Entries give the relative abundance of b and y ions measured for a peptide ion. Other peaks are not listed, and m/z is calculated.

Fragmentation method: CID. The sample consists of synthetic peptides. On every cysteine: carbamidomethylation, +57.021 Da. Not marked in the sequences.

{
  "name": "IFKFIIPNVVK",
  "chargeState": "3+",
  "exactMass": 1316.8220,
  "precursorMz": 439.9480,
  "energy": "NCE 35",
  "mz_values": [261.16, 278.68, 325.21, 335.22, 345.25, 381.75, 459.29, 529.34, 536.32, 556.35, 602.88, 649.41, 669.43, 762.49],
  "intensity_values": [4, 35, 3, 4, 5, 35, 3, 10, 1, 100, 11, 24, 3, 12],
  "assignment": ["b2", "y5++", "b5++", "y6++", "y3", "b6++", "y4", "y9++", "b4", "y5", "y10++", "b5", "y6", "b6"]
}

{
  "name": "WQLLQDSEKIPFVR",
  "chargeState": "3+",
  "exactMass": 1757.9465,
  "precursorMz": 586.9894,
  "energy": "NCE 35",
  "mz_values": [259.66, 315.15, 316.20, 428.23, 488.28, 518.31, 545.80, 609.83, 621.33, 631.39, 666.37, 722.91, 786.94],
  "intensity_values": [2, 11, 2, 3, 5, 19, 2, 2, 3, 1, 22, 100, 10],
  "assignment": ["y4++", "b2", "y5++", "b3", "y8++", "y4", "y9++", "y10++", "b10++", "y5", "y11++", "y12++", "y13++"]
}

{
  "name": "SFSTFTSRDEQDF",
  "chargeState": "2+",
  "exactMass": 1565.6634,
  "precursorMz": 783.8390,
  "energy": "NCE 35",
  "mz_values": [235.11, 322.14, 405.17, 423.19, 499.21, 570.26, 572.75, 623.27, 643.79, 653.24, 666.79, 671.30, 701.30, 740.32, 758.34, 809.34, 896.37, 997.42, 1144.49, 1158.51, 1245.54, 1332.57],
  "intensity_values": [2, 21, 9, 1, 2, 8, 5, 4, 1, 11, 32, 9, 1, 8, 4, 29, 66, 100, 33, 1, 23, 13],
  "assignment": ["b2", "b3", "y6++", "b4", "y8++", "b5", "y9++", "y10++", "b11++", "y5", "y11++", "b6", "b12++", "y12++", "b7", "y6", "y7", "y8", "y9", "b10", "y10", "y11"]
}

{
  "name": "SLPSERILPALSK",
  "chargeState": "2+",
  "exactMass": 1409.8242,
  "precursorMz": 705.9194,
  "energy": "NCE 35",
  "mz_values": [234.14, 347.23, 418.27, 448.76, 497.29, 514.25, 515.32, 532.81, 589.35, 605.86, 628.40, 632.87, 662.40, 670.35, 741.49, 783.44, 896.52, 897.59, 993.57, 1064.61, 1113.66, 1177.69, 1210.72, 1264.73],
  "intensity_values": [6, 4, 2, 2, 4, 1, 32, 6, 2, 100, 4, 2, 2, 2, 2, 4, 50, 22, 2, 14, 2, 26, 12, 9],
  "assignment": ["y2", "y3", "y4", "b8++", "b9++", "b5", "y5", "b10++", "b11++", "y11++", "y6", "b12++", "y12++", "b6", "y7", "b7", "b8", "y8", "b9", "b10", "y10", "b11", "y11", "b12"]
}

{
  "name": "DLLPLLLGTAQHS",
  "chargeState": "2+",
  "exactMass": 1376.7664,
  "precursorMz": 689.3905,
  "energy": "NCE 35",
  "mz_values": [229.12, 243.11, 342.20, 371.17, 439.26, 442.20, 518.79, 543.25, 552.34, 575.33, 600.27, 631.88, 636.87, 665.42, 713.36, 778.51, 826.44, 835.53, 936.58, 939.53, 1007.61, 1036.58, 1135.67, 1149.66],
  "intensity_values": [15, 4, 27, 3, 3, 12, 93, 19, 8, 21, 73, 2, 14, 28, 29, 58, 13, 16, 13, 3, 5, 100, 2, 4],
  "assignment": ["b2", "y2", "b3", "y3", "b4", "y4", "y10++", "y5", "b5", "y11++", "y6", "y12++", "b12++", "b6", "y7", "b7", "y8", "b8", "b9", "y9", "b10", "y10", "b11", "y11"]
}

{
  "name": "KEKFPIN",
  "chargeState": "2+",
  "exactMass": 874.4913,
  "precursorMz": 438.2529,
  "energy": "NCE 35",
  "mz_values": [133.06, 246.14, 258.14, 309.68, 315.68, 343.20, 372.23, 374.21, 386.24, 490.27, 533.31, 618.36, 630.36, 743.45, 747.40],
  "intensity_values": [11, 3, 7, 4, 5, 23, 100, 3, 9, 19, 14, 22, 5, 36, 64],
  "assignment": ["y1", "y2", "b2", "y5++", "b5++", "y3", "b6++", "y6++", "b3", "y4", "b4", "y5", "b5", "b6", "y6"]
}

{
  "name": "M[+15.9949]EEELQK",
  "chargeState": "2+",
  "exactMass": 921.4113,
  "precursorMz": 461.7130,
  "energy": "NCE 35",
  "mz_values": [147.11, 259.15, 275.17, 277.09, 388.26, 406.13, 517.30, 535.17, 646.34, 648.25, 775.38, 776.31],
  "intensity_values": [25, 25, 17, 33, 33, 25, 58, 17, 100, 33, 33, 67],
  "assignment": ["y1", "y4++", "y2", "b2", "y3", "b3", "y4", "b4", "y5", "b5", "y6", "b6"]
}